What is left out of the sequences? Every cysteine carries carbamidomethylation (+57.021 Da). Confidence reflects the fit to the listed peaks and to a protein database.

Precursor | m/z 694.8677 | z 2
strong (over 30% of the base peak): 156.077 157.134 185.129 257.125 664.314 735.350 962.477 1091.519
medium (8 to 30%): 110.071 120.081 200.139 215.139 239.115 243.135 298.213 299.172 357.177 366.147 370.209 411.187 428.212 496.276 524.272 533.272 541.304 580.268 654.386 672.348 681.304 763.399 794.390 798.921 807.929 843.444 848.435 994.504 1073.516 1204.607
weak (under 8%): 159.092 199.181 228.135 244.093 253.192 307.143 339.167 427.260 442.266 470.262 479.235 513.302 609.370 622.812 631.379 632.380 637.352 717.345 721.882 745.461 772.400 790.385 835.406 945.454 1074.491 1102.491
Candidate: ALLENIAMYLTH
Match probability: 0.99
Modifications: none | Formula: C63H101N15O18S | Calculated monoisotopic mass: 1387.7170 Da | Error: +2.8 ppm | Species: Mus musculus | Precursor neutral mass: 1387.721 Da | Termini: one end was not made by the enzyme | Order not fixed by the main ion series: A1-L2
Annotation: y6 735.350 | b2 185.129 | a2 157.134 | y9 1091.519 | y1 156.077 | y8 962.477 | y2 257.125 | y5 664.314 | y4 533.272 | b3 298.213 | y7 848.435 | y10 1204.607 | internal LEN 357.177 | internal LE 243.135 | y3 370.209 | internal LT 215.139 | b5-NH3 524.272 | imm. H 110.071 | b5 541.304 | internal ENIA 428.212 | internal AMY 366.147 | y2-H2O 239.115 | internal NIA 299.172 | y9-H2O 1073.516 | b6 654.386 | internal NI-CO 200.139 | b4 427.260 | y9-NH3 1074.491 | internal IAMY 479.235 | internal NI 228.135 | y6-H2O 717.345 | y8-NH3 945.454 | b6-NH3 637.352 | internal LLEN 470.262 | internal EN 244.093 | a5 513.302 | internal LEN-H2O 339.167

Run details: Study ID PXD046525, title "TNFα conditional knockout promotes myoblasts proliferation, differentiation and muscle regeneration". The material is from Mus musculus. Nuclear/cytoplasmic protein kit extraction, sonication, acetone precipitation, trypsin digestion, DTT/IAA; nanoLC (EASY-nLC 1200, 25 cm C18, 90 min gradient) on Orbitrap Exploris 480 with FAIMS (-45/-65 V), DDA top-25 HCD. Conditions of this sample: material: primary myoblasts; genotype: floxed control (Tnf flox); time: 2 days differentiation; extract: cytoplasmic protein fraction. Digestion protease: trypsin. Tandem mass spectra were obtained on Orbitrap Exploris 480 by means of HCD fragmentation.